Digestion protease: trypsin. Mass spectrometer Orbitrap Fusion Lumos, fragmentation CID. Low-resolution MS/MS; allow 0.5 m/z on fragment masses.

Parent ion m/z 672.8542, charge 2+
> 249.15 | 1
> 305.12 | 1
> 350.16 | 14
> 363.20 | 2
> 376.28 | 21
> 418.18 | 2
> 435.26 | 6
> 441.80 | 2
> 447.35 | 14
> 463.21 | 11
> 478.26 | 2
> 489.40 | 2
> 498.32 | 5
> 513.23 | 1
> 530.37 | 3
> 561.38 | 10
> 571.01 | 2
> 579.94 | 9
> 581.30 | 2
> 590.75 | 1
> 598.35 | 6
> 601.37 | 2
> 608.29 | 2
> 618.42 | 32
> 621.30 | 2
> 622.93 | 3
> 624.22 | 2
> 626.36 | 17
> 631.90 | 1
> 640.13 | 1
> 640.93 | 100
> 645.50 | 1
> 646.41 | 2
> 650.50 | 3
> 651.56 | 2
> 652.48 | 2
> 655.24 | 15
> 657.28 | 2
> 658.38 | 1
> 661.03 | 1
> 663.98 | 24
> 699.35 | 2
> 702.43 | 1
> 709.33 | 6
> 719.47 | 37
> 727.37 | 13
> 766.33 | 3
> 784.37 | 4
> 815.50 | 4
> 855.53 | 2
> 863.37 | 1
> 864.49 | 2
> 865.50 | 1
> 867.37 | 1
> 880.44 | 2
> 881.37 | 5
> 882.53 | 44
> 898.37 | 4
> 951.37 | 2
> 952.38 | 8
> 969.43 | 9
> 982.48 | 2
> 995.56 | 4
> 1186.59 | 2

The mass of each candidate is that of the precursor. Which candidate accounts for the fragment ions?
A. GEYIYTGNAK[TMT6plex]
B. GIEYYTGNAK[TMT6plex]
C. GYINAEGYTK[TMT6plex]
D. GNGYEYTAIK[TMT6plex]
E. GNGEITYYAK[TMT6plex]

GEYIYTGNAK[TMT6plex], candidate A.

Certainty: 0.99
Annotation: 376.28 = y1+ +K[TMT6plex], 447.35 = y2+ +A, 561.38 = y3+ +N, 618.42 = y4+ +G, 719.47 = y5+ +T, 882.53 = y6+ +Y, 441.80 = y6++, 995.56 = y7+ +I, 498.32 = y7++, 579.94 = y8++ +Y, 350.16 = b3+ +GEY, 463.21 = b4+ +I, 626.36 = b5+ +Y, 727.37 = b6+ +T, 784.37 = b7+ +G, 898.37 = b8+ +N, 969.43 = b9+ +A, 489.40 = y7-H2O++, 571.01 = y8-H2O++, 608.29 = b5-H2O+, 709.33 = b6-H2O+, 766.33 = b7-H2O+, 880.44 = b8-H2O+, 881.37 = b8-NH3+, 951.37 = b9-H2O+, 952.38 = b9-NH3+, 435.26 = a4+, 598.35 = a5+, 699.35 = a6+, 663.98 = p-H2O++